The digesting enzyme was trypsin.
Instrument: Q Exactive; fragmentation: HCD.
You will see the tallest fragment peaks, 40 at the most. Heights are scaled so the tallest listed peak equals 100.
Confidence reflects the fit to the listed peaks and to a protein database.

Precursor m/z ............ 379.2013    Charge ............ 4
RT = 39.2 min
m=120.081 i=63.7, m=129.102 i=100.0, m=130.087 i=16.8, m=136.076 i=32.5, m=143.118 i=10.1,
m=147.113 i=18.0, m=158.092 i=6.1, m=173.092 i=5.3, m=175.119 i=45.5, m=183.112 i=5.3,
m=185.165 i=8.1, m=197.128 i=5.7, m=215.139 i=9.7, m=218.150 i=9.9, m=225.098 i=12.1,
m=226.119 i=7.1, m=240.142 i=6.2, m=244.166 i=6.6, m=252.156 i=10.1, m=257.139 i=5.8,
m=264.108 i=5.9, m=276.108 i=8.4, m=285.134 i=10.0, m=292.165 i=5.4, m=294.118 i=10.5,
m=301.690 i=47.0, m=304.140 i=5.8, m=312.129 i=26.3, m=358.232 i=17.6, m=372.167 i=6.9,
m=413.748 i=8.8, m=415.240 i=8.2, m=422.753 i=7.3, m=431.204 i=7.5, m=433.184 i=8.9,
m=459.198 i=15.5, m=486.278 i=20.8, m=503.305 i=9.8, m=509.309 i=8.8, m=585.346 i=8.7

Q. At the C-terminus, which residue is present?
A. That is arginine (R).

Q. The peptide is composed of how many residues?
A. 13 residues.

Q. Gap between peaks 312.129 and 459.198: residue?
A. The residue mass of phenylalanine (F) is 147.068, which matches the gap of 147.069.

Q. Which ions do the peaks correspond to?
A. 175.119 is y1 +R; 503.305 is y4 +ATR; 252.156 is y4^2; 301.690 is y5^2 +V; 358.232 is y6^2 +I; 422.753 is y7^2 +E; 312.129 is b3 +SSH; 459.198 is b4 +F; 158.092 is y1-NH3; 415.240 is y3-NH3; 486.278 is y4-NH3; 585.346 is y5-NH3; 413.748 is y7-H2O^2; 294.118 is b3-H2O; 431.204 is a4; 173.092 is internal-AT; 225.098 is internal-SH; 257.139 is internal-HF-CO; 285.134 is internal-HF; 372.167 is internal-SHF; 120.081 is imm F

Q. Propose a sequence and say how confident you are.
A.
1) SSHFPNEIVATRR: 0.99

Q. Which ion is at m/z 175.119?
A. The signal at m/z 175.119 is annotated y1: the last residue (R), charge 1+.